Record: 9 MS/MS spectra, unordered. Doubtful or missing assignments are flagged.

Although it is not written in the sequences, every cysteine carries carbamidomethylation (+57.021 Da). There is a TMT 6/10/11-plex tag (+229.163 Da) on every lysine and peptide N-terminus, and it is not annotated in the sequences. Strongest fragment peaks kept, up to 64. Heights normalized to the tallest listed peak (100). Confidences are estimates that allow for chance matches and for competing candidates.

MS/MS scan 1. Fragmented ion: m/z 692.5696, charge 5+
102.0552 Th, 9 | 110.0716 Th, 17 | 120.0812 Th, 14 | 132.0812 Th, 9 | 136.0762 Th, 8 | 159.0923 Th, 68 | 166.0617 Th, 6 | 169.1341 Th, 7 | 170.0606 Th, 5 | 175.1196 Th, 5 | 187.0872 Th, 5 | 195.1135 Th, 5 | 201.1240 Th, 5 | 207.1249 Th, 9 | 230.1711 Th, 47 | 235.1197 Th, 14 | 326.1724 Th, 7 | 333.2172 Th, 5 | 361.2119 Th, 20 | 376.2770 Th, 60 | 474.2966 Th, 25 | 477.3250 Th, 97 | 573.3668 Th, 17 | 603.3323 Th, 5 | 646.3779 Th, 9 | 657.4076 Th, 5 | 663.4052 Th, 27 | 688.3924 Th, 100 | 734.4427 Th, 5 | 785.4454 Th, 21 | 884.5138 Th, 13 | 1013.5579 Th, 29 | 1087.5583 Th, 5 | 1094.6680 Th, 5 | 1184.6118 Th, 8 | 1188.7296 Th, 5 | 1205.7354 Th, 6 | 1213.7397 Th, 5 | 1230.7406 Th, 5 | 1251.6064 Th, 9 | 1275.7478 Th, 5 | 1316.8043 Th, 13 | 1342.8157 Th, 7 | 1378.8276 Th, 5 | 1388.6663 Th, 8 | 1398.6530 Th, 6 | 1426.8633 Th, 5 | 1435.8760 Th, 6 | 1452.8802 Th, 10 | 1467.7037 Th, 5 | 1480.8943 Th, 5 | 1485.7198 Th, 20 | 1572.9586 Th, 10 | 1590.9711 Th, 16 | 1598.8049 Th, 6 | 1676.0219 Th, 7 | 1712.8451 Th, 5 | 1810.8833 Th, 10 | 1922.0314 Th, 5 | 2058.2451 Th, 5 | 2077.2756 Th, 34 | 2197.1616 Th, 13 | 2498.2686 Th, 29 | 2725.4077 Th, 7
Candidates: {"MIVDPVEPHGEMKFQWDLNAWTK": "99%"}
PTMs: only the fixed ones
Formula: C151[13C]12H247N34[15N]3O41S2
Calculated monoisotopic mass: 3457.8135 Da
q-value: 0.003
Protein's organism: Homo sapiens
Marked peaks:
- 102.0552: imm(E)
- 110.0716: imm(H)
- 120.0812: imm(F)
- 159.0923: imm(W)
- 207.1249: internal PH-CO
- 230.1711: cleaved tag
- 235.1197: internal PH
- 326.1724: internal PVE
- 333.2172: a1+
- 361.2119: b1+
- 376.2770: y1+
- 474.2966: b2+
- 477.3250: y2+
- 573.3668: b3+
- 646.3779: y3-NH3+
- 663.4052: y3+
- 688.3924: b4+
- 734.4427: y4+
- 785.4454: b5+
- 884.5138: b6+
- 1013.5579: b7+
- 1922.0314: b13+
- 2197.1616: b15+
- 2498.2686: b17+
- 2725.4077: b19+

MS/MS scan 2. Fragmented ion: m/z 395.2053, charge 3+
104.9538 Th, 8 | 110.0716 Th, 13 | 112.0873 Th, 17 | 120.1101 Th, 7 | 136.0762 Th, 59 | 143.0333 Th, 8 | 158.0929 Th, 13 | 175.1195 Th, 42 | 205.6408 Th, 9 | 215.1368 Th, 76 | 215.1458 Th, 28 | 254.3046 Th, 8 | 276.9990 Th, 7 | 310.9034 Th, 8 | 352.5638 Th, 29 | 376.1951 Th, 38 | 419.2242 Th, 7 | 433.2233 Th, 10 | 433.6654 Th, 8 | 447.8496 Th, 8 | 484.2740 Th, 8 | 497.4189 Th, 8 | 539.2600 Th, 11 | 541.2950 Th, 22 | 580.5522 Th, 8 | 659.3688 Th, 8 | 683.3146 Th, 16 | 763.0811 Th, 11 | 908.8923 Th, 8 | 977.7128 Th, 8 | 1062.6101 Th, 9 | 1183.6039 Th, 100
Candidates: {"RDGSYGSGR": "95%"}
PTMs: only the fixed ones
Formula: C45[13C]4H79N16[15N]O17
Calculated monoisotopic mass: 1182.5944 Da
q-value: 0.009
Protein's organism: Homo sapiens
Marked peaks:
- 112.0873: imm(R-NH3)
- 136.0762: imm(Y)
- 158.0929: y1-NH3+
- 175.1195: y1+
- 376.1951: y4+
- 433.2233: b6++
- 484.2740: b2-NH3+
- 539.2600: y5+
- 541.2950: b3-NH3+
- 683.3146: y7+
- 1183.6039: parent+

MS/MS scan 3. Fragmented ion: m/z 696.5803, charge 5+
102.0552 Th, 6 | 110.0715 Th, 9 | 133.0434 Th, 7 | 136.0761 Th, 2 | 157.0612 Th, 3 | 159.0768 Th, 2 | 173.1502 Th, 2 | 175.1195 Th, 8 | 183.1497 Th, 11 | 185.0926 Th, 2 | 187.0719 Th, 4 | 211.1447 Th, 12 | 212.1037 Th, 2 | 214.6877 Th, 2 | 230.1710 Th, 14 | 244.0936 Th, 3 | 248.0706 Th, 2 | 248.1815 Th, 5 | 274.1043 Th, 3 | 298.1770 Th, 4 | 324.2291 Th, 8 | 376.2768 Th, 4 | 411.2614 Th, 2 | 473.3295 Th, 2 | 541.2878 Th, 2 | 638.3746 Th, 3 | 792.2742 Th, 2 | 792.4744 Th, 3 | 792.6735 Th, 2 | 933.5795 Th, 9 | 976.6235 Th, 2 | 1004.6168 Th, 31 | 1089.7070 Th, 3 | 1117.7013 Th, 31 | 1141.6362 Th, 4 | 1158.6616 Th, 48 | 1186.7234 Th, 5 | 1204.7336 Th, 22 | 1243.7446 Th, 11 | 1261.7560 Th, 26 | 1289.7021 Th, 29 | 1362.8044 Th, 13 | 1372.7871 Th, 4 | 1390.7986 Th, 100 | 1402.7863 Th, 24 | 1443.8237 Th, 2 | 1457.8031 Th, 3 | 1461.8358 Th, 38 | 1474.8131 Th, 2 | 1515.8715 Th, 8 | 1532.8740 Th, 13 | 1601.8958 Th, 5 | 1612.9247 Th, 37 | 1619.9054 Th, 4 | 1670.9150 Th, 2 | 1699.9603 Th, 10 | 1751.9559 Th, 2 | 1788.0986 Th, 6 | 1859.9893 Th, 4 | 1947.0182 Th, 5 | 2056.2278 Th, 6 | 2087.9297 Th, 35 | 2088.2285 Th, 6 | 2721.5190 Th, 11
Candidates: {"SKSTAALSGEAASCSPIIMPYKAAHSR": "99%"}
PTMs: only the fixed ones
Formula: C142[13C]12H255N38[15N]3O45S2
Calculated monoisotopic mass: 3477.8681 Da
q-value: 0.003
Protein's organism: Homo sapiens
Marked peaks:
- 102.0552: imm(E)
- 110.0715: imm(H)
- 133.0434: imm(C(cam))
- 136.0761: imm(Y)
- 159.0768: internal AS
- 175.1195: y1+
- 183.1497: internal PI-CO
- 185.0926: internal SP
- 187.0719: internal GE
- 211.1447: internal PI
- 230.1710: cleaved tag
- 248.0706: internal SC
- 274.1043: internal SGE
- 298.1770: internal SPI
- 324.2291: internal PII
- 411.2614: internal SPII
- 541.2878: y5+
- 933.5795: b5+
- 976.6235: a6+
- 1004.6168: b6+
- 1089.7070: a7+
- 1117.7013: b7+
- 1141.6362: y8-NH3+
- 1158.6616: y8+
- 1186.7234: b8-H2O+
- 1204.7336: b8+
- 1243.7446: b9-H2O+
- 1261.7560: b9+
- 1289.7021: y9+
- 1362.8044: a10+
- 1372.7871: b10-H2O+
- 1390.7986: b10+
- 1402.7863: y10+
- 1443.8237: b11-H2O+
- 1461.8358: b11+
- 1515.8715: y11+
- 1532.8740: b12+
- 1601.8958: b13-H2O+
- 1612.9247: y12+
- 1619.9054: b13+
- 1699.9603: y13+
- 1859.9893: y14+
- 1947.0182: y15+

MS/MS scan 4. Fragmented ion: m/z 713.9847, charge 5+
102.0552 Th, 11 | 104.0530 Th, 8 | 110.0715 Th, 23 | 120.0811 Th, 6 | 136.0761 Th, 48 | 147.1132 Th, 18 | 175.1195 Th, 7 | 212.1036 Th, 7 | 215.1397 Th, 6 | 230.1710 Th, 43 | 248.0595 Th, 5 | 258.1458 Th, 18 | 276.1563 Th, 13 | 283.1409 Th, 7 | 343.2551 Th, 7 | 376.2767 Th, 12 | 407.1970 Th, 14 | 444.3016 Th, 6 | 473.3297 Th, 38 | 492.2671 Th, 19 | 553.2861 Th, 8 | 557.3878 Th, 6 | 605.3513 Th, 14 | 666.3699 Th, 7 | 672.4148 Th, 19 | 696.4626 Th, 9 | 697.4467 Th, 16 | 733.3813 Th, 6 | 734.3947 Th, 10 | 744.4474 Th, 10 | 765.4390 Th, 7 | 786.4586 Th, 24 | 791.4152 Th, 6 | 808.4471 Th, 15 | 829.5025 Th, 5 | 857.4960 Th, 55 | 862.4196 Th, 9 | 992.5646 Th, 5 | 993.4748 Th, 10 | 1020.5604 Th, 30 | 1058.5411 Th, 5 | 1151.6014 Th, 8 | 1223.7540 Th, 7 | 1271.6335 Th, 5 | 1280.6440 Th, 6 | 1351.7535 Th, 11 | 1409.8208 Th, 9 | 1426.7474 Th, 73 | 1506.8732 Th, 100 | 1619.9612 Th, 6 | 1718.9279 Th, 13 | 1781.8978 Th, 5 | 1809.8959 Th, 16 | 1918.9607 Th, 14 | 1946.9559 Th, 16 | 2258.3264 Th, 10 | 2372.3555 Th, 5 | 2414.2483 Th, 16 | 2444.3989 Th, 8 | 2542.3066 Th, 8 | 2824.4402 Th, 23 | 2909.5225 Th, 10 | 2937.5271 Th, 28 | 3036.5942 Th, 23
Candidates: {"FDIEGSDEADGSKHLPGESKFQQK": "99%"}
PTMs: only the fixed ones
Formula: C146[13C]16H253N35[15N]4O50
Calculated monoisotopic mass: 3564.8872 Da
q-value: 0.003
Protein's organism: Homo sapiens
Marked peaks:
- 102.0552: imm(E)
- 110.0715: imm(H)
- 120.0811: imm(F)
- 230.1710: cleaved tag
- 376.2767: y1+
- 492.2671: b2+
- 605.3513: b3+
- 734.3947: b4+
- 791.4152: b5+
- 993.4748: b7+
- 1223.7540: y6+
- 1409.8208: y8+
- 1506.8732: y9+
- 1619.9612: y10+
- 1781.8978: a13+
- 1809.8959: b13+
- 1918.9607: a14+
- 1946.9559: b14+
- 2258.3264: y14+
- 2444.3989: y16+

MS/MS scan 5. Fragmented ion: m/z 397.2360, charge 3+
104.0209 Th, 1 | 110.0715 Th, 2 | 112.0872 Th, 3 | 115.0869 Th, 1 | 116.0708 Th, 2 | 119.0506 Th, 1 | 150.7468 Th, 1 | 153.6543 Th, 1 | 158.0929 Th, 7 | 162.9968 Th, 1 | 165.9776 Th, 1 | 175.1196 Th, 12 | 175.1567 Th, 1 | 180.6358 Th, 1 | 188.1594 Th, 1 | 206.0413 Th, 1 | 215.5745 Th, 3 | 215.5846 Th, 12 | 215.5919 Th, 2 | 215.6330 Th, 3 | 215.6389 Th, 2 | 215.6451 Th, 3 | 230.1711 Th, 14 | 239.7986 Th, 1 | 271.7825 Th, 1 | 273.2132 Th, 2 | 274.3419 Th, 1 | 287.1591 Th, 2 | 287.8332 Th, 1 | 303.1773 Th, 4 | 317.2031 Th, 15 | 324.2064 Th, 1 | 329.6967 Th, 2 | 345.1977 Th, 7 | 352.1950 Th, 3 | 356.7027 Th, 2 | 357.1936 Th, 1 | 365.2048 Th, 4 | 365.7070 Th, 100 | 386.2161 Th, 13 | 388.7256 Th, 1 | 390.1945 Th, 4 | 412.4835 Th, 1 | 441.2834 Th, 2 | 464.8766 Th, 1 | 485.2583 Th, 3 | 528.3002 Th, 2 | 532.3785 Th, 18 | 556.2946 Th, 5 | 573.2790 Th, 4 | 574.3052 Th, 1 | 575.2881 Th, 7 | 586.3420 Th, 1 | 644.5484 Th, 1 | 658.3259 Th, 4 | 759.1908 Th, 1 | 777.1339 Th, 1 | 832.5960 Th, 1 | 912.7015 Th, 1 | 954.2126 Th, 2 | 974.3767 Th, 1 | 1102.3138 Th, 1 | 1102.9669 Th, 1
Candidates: unknown

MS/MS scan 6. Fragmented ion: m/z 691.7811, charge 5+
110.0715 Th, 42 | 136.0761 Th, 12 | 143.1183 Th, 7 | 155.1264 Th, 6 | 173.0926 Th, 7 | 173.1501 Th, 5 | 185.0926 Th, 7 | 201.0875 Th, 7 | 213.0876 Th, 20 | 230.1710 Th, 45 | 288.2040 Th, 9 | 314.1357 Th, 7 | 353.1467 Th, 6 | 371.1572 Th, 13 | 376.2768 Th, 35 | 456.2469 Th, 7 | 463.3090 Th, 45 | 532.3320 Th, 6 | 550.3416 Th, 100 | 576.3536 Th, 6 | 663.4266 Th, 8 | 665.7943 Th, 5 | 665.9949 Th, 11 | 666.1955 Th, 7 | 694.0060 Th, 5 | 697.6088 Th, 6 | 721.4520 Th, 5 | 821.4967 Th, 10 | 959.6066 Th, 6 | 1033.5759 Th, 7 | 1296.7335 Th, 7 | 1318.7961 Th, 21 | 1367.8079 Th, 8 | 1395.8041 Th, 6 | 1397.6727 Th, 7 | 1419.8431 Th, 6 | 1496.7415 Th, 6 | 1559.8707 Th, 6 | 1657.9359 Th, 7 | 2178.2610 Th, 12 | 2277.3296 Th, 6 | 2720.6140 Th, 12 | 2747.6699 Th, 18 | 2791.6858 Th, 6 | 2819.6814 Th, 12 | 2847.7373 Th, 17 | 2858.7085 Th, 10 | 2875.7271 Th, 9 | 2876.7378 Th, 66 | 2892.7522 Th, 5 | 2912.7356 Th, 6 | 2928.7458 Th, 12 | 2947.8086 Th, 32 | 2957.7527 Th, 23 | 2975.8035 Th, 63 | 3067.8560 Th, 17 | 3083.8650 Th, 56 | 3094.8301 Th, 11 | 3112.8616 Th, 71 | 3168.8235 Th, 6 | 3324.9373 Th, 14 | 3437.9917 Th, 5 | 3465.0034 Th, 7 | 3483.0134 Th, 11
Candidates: {"SNELGDVGVHCVLQGLQTPSCKIQK": "60%"}
Marked peaks:
- 110.0715: imm(H)
- 230.1710: cleaved tag
- 376.2768: y1+
- 1296.7335: y19-H2O++
- 1318.7961: y7+
- 1397.6727: b11+
- 1419.8431: y8+
- 1496.7415: b12+

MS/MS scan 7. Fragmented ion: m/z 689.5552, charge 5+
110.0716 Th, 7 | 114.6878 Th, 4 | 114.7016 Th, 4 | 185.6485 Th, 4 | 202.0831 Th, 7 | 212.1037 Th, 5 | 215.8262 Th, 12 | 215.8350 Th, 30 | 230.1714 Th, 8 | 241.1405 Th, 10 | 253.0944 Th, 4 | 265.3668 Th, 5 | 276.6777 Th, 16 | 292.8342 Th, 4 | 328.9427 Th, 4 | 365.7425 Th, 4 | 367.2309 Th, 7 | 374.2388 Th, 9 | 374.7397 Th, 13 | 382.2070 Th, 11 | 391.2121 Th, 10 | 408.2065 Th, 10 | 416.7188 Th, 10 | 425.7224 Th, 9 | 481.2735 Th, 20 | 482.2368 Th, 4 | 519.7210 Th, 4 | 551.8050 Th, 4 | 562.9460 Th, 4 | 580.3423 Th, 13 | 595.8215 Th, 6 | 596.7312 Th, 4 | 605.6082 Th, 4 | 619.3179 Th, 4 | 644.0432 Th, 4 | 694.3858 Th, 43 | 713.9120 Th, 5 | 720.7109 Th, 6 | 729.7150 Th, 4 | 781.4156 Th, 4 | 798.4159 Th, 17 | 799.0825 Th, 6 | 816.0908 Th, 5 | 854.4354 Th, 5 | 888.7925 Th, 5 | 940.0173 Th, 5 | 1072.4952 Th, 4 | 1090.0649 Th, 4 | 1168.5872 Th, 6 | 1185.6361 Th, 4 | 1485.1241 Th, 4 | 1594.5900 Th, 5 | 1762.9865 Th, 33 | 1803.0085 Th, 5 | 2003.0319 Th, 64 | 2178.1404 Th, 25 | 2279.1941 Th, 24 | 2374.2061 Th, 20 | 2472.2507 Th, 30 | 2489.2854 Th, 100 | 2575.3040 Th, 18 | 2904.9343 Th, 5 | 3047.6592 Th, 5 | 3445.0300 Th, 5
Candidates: {"HGGVNSSSPNTGNQDSKQGEQETKNR": "90%"}
PTMs: only the fixed ones
Formula: C131[13C]12H234N43[15N]3O52
Calculated monoisotopic mass: 3442.7394 Da
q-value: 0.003
Protein's organism: Homo sapiens
Marked peaks:
- 110.0716: imm(H)
- 202.0831: internal NS
- 212.1037: internal PN
- 230.1714: cleaved tag
- 241.1405: b3++
- 367.2309: b1+
- 374.2388: y4++
- 382.2070: b6-H2O++
- 391.2121: b6++
- 425.7224: b7-H2O++
- 481.2735: b3+
- 580.3423: b4+
- 595.8215: y8++
- 694.3858: b5+
- 781.4156: b6+
- 1762.9865: y11+
- 2374.2061: y17-H2O+
- 2472.2507: y18-NH3+
- 2489.2854: y18+

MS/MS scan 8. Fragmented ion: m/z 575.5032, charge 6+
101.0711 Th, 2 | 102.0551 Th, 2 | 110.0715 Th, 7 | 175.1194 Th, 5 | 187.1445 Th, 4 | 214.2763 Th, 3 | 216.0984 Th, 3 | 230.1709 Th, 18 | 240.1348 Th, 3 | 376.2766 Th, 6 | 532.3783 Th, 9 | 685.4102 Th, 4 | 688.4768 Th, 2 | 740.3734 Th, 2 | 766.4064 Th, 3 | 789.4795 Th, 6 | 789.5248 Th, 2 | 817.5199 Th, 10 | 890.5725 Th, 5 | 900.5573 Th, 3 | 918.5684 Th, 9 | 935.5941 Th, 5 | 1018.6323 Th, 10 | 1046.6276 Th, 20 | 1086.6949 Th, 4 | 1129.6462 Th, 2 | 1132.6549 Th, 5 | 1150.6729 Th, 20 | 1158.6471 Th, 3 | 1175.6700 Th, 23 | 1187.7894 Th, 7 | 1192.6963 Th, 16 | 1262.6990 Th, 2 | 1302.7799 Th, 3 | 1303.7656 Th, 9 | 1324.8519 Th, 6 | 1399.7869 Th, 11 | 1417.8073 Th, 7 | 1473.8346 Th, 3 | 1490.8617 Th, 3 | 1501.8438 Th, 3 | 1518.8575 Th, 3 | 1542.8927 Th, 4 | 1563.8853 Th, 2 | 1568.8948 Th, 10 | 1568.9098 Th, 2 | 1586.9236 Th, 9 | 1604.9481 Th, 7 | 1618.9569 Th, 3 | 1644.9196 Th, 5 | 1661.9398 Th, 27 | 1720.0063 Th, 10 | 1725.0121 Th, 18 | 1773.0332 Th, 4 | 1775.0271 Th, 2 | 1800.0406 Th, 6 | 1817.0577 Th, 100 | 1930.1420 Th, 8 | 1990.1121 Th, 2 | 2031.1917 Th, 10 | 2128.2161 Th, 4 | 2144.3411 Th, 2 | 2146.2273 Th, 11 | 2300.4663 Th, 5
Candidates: unknown

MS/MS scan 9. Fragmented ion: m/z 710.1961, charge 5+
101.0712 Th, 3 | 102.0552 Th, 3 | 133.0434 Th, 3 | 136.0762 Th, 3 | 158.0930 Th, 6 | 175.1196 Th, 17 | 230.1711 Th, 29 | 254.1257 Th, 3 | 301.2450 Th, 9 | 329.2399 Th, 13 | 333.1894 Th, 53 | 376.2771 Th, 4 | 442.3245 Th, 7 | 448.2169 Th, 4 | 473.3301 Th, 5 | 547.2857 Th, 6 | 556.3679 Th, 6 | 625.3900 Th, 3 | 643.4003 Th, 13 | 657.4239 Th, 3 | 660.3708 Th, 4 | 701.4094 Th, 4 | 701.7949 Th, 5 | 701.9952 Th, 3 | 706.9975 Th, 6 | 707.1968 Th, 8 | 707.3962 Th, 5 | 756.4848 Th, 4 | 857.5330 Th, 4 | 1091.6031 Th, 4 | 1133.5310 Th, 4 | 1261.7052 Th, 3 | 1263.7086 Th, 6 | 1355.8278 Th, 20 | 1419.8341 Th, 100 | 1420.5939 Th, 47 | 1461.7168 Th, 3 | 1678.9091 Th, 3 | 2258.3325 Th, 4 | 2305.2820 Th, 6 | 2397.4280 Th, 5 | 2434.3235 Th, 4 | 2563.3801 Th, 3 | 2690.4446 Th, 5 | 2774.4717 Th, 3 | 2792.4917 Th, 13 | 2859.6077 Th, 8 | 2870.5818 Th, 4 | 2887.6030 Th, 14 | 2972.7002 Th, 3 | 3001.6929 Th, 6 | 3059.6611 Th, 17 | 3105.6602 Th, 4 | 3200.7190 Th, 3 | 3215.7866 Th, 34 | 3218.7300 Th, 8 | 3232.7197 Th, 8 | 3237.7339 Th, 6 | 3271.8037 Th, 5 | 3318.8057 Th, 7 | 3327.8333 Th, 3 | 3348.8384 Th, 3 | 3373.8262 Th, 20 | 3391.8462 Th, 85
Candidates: {"VLNSLTQQEKKETARPSCEIVDGTR": "99%"}
PTMs: only the fixed ones
Formula: C142[13C]12H263N40[15N]3O49S
Calculated monoisotopic mass: 3545.9444 Da
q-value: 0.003
Protein's organism: Homo sapiens
Marked peaks:
- 101.0712: imm(Q)
- 102.0552: imm(E)
- 133.0434: imm(C(cam))
- 158.0930: y1-NH3+
- 175.1196: y1+
- 230.1711: cleaved tag
- 301.2450: a1+
- 329.2399: b1+
- 333.1894: y3+
- 442.3245: b2+
- 448.2169: y4+
- 547.2857: y5+
- 556.3679: b3+
- 625.3900: b4-H2O+
- 643.4003: b4+
- 660.3708: y6+
- 756.4848: b5+
- 857.5330: b6+
- 1133.5310: y10+
- 1461.7168: y13+
- 2258.3325: b14+
- 2305.2820: y16+
- 2397.4280: b15-NH3+
- 2434.3235: y17+
- 2690.4446: y19+
- 2774.4717: y20-NH3+
- 2859.6077: a19+
- 2870.5818: b19-NH3+
- 2887.6030: b19+
- 3105.6602: y23+
- 3200.7190: y24-H2O+
- 3218.7300: y24+
- 3271.8037: b23+

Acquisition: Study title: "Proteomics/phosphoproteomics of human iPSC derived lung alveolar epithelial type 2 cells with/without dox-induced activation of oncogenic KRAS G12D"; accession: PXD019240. The sample comes from Homo sapiens. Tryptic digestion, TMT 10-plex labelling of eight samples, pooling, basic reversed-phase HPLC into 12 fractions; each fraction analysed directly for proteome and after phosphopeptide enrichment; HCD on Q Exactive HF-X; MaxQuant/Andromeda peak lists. Proteins were cut into peptides with trypsin. The mass spectrometer used for acquisition was Q Exactive HF-X. Fragment peaks have been charge-reduced to 1+ wherever their charge could be determined.